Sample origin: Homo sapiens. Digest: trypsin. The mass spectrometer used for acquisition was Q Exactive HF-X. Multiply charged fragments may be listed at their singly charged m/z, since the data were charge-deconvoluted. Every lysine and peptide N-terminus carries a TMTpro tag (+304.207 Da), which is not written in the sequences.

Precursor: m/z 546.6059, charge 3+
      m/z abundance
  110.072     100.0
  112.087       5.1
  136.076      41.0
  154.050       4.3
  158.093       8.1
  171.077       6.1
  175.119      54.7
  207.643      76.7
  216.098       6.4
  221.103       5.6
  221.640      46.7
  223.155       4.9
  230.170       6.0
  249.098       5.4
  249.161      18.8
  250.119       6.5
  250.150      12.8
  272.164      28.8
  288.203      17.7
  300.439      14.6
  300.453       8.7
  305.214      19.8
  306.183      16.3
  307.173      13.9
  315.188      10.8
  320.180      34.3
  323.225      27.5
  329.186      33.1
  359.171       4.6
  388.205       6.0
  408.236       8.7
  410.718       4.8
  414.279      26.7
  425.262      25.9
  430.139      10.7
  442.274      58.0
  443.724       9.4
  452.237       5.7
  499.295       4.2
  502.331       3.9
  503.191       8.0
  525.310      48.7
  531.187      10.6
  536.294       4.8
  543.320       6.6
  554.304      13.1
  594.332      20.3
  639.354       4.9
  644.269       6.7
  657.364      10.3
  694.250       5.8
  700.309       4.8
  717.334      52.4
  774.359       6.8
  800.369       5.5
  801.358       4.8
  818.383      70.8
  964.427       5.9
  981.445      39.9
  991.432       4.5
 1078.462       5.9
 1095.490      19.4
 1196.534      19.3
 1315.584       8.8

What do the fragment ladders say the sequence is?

Neutral mass 1636.796 Da (precursor m/z 546.6059, 3+).

Start at 19.018 (water plus a proton) and follow the y series from the C-terminus:
y1 175.119: +156.101 = R
y2 288.203: +113.084 = L/I
y3 425.262: +137.059 = H
y4 554.304: +129.042 = E
y5 717.334: +163.030 = M(+31.99)
y6 818.383: +101.049 = T
y7 981.445: +163.062 = Y
y8 1095.490: +114.045 = N
y9 1196.534: +101.044 = T
Subtracting the last y ion from MH+: 441.27 = H with the terminal +304.21

b ladder, read from the N-terminal end, beginning with a proton (1.007):
b1 442.274: +441.267 = H with the terminal +304.21
b2 543.320: +101.046 = T
b3 657.364: +114.044 = N

Match: HTNYTM(+31.99)EHIR, calculated mass 1636.795 Da. These steps cannot tell L from I.

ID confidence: 90%
Ion assignments:
* 110.072 = immonium H
* 818.383 = y6
* 442.274 = b1
* 175.119 = y1
* 717.334 = y5
* 525.310 = b2-18
* 221.640 = b1^2
* 136.076 = immonium Y
* 981.445 = y7
* 320.180 = b3-18^2
* 329.186 = b3^2
* 272.164 = b2^2
* 414.279 = a1
* 425.262 = y3
* 305.214 = whole tag
* 1095.490 = y8
* 1196.534 = y9
* 288.203 = y2
* 554.304 = y4
* 430.139 = internal M(+31.99)EH
* 531.187 = internal TM(+31.99)EH
* 657.364 = b3
* 408.236 = y3-17
* 158.093 = y1-17
* 543.320 = b2
* 216.098 = internal TN
* 1078.462 = y8-17
* 964.427 = y7-17
* 452.237 = b5-18^2
* 800.369 = y6-18
* 112.087 = immonium R-17
* 639.354 = b3-18
* 536.294 = y4-18
* 410.718 = b4^2
* 700.309 = y5-17
* 801.358 = y6-17
* 359.171 = y5^2